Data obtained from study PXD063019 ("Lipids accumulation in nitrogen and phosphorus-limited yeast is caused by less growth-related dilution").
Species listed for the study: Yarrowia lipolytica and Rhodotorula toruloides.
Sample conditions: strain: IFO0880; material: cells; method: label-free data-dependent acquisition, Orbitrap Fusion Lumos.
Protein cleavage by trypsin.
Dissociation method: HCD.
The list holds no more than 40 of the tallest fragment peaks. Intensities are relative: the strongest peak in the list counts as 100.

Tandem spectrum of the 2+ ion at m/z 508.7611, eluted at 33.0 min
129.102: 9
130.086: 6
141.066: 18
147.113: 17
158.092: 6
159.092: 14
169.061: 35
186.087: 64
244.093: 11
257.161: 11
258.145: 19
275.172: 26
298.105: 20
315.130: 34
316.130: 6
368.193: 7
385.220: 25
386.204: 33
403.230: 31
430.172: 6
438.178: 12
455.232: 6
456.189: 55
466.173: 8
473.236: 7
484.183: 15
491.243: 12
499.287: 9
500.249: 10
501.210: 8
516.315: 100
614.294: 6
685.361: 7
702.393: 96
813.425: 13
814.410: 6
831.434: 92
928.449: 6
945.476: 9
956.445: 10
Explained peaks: 147.113 = y1 | 275.172 = y2 | 403.230 = y3 | 516.315 = y4 | 702.393 = y5 | 831.434 = y6 | 945.476 = y7 | 186.087 = b2 | 315.130 = b3 | 501.210 = b4 | 614.294 = b5 | 129.102 = y1-H2O | 130.086 = y1-NH3 | 257.161 = y2-H2O | 258.145 = y2-NH3 | 385.220 = y3-H2O | 386.204 = y3-NH3 | 499.287 = y4-NH3 | 685.361 = y5-NH3 | 813.425 = y6-H2O | 814.410 = y6-NH3 | 928.449 = y7-NH3 | 169.061 = b2-NH3 | 298.105 = b3-NH3 | 484.183 = b4-NH3 | 158.092 = a2 | 500.249 = prec-NH3^2 | 244.093 = int. NE | 316.130 = int. EW | 430.172 = int. NEW | 159.092 = immonium W
ID: ANEWLQQK (99%)
Elemental formula: C45H69N13O14; Theoretical neutral mass: 1015.5087 Da; Precursor error: -1.0 ppm; Share of listed intensity explained: 85%; Bond coverage: 7 of 7; Neutral mass: 1015.508 Da